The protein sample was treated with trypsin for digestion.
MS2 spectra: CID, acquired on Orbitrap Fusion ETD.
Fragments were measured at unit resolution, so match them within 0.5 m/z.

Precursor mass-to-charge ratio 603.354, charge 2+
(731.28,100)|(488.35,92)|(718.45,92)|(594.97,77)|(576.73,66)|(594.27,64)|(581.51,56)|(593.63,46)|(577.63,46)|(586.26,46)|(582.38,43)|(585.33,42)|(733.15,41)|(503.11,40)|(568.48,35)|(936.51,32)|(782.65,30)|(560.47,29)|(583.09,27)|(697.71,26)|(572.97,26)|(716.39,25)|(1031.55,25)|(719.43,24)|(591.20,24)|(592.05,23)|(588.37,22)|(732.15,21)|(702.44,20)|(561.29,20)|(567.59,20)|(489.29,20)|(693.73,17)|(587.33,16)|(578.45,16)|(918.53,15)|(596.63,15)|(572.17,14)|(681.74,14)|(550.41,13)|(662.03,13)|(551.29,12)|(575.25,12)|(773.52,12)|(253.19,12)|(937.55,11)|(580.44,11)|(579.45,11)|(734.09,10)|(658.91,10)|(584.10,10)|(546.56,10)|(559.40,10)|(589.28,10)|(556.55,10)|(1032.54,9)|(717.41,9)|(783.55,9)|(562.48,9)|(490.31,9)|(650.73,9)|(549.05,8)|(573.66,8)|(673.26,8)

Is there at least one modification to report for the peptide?
Modifications to report: none.

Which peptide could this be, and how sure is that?
LRYAVDTVLR (confidence 0.99)

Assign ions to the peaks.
{"b2-NH3": 253.19, "y4": 488.35, "y4 iso1": 489.29, "precursor-H2O²⁺": 594.27, "y6": 702.44, "b6": 718.45, "b6 iso1": 719.43, "y7": 773.52, "b8": 918.53, "y8": 936.51, "y8 iso1": 937.55, "b9": 1031.55, "b9 iso1": 1032.54}

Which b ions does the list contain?
b6, b8 and b9.